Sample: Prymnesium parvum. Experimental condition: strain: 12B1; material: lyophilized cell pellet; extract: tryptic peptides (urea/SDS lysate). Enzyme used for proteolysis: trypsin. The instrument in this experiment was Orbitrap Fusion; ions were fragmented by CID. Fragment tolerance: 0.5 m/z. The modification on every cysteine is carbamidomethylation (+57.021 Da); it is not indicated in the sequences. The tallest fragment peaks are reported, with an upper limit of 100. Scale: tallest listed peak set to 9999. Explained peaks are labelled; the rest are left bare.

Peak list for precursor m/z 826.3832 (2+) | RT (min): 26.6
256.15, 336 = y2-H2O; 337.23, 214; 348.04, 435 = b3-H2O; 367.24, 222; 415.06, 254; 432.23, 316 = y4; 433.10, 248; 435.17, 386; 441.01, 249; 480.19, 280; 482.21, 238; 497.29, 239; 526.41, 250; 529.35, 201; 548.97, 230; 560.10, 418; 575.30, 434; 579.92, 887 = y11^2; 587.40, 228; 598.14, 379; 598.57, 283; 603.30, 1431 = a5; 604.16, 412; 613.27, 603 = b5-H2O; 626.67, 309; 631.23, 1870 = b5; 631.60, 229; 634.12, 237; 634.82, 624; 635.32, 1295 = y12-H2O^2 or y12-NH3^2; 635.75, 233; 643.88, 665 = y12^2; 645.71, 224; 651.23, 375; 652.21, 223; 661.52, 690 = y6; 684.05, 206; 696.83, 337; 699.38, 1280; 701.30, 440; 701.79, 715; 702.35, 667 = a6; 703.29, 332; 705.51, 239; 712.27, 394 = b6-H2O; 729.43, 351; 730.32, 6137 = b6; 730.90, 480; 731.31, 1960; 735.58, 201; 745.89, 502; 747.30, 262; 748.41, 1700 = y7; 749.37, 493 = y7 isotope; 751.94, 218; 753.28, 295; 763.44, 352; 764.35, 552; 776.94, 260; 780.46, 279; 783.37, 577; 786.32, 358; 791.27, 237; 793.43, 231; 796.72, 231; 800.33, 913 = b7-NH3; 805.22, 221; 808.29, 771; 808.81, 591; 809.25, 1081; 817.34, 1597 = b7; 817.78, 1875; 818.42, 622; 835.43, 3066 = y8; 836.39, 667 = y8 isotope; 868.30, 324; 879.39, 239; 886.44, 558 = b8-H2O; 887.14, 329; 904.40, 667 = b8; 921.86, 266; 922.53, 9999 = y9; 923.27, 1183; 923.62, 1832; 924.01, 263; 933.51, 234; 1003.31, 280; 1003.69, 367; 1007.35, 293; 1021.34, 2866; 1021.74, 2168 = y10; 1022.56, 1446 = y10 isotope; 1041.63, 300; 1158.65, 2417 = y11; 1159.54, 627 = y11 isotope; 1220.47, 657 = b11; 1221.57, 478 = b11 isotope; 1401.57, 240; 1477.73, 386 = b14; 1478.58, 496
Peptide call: SYDQHVSSSTQSAVR - 0.99
PTMs: none
Calculated monoisotopic mass: 1650.7598 Da
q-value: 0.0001
Source protein: Tetraspanin (AB1Y20_016856, A0AB34I9P2)
Location: 16-30
Measured neutral mass: 1650.752 Da
Order not fixed by the main ion series: S1-D3, T10-Q11, S12-V14